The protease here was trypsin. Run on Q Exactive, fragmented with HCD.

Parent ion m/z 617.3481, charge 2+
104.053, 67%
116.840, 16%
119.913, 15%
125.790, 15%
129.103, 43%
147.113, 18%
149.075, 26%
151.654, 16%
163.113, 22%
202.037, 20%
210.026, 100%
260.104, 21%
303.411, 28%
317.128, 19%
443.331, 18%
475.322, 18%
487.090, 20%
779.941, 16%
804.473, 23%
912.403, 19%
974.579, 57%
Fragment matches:
| m/z | ion |
|---|---|
| 147.113 | y1 |
| 475.322 | y4 |
| 804.473 | y7 |
| 974.579 | y9 |
| 260.104 | b2 |
| 317.128 | b3 |
| 129.103 | y1-H2O |
| 104.053 | imm(M) |
Possible peptides:
1) MQGLSIESLKK - firm
Modifications: none
Molecular formula: C53H96N14O17S
Mass error: +1.4 ppm
Explained intensity: 45%
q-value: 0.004